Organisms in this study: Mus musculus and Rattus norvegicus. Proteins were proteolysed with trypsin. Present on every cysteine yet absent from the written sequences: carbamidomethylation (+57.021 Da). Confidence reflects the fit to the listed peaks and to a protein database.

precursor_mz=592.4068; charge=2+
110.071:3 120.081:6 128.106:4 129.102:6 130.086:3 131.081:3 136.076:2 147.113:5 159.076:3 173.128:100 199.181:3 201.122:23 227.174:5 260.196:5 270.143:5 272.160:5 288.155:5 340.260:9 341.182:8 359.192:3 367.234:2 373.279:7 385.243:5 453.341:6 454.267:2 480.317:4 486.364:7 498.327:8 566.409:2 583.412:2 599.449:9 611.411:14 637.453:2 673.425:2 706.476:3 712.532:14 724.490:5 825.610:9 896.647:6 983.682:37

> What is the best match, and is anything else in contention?
SISALLLLLLK
ID confidence: 0.99
Other contenders: none in contention

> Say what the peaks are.
y(1)-H2O 129.102; y(1)-NH3 130.086; int(SA-CO) 131.081; y(1) 147.113; int(SA) 159.076; a(2) 173.128; int(LL-CO) 199.181; b(2) 201.122; int(LL) 227.174; y(2) 260.196; b(3)-H2O 270.143; int(ISA) 272.160; b(3) 288.155; int(LLL) 340.260; b(4)-H2O 341.182; b(4) 359.192; y(3) 373.279; int(ISAL) 385.243; int(LLLL) 453.341; b(5)-H2O 454.267; y(4) 486.364; y(5) 599.449; y(6) 712.532; y(7) 825.610; y(8) 896.647; y(9) 983.682

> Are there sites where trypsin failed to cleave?
Missed cleavages: none.

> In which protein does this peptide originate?
Striatin-interacting proteins 2 (Strip2, Q8C9H6, Mus musculus), residues 583 to 593 (shared; other genes: 1).